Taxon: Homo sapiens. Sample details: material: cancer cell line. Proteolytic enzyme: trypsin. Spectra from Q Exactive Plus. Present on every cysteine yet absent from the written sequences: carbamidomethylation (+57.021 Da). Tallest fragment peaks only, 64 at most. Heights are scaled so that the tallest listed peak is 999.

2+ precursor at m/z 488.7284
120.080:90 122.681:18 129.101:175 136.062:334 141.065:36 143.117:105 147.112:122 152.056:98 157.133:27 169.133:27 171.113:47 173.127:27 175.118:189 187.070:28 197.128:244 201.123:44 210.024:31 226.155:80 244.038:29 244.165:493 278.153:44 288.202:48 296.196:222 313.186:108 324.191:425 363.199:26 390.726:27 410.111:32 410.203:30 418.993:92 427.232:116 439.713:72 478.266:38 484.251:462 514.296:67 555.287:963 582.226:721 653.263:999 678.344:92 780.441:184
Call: [-17.0265]-QLVAGNS[+79.9663]PK
Confidence: 99%
Molecular formula: C39H66N11O16P
Theoretical neutral mass: 975.4427 Da
Mass error: -0.4 ppm
Cleavages seen: 4 of 8
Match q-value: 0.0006
Taxon: Homo sapiens
Observed mass: 975.442 Da
Order not fixed by the main ion series: Q1-V3, G5-S7
Matched peaks:
120.080 90 unknown
122.681 18 unknown
129.101 175 y1-H2O
136.062 334 unknown
141.065 36 unknown
143.117 105 internal VA-CO
147.112 122 y1
152.056 98 unknown
157.133 27 unknown
169.133 27 unknown
171.113 47 internal VA
173.127 27 unknown
175.118 189 unknown
187.070 28 unknown
197.128 244 a2
201.123 44 unknown
210.024 31 unknown
226.155 80 y2-H2O
244.038 29 unknown
244.165 493 y2
278.153 44 unknown
288.202 48 unknown
296.196 222 a3
313.186 108 y3-H3PO4
324.191 425 b3
363.199 26 unknown
390.726 27 unknown
410.111 32 unknown
410.203 30 unknown
418.993 92 unknown
427.232 116 y4-H3PO4
439.713 72 unknown
478.266 38 unknown
484.251 462 y5-H3PO4
514.296 67 unknown
555.287 963 y6-H3PO4
582.226 721 y5
653.263 999 y6
678.344 92 unknown
780.441 184 unknown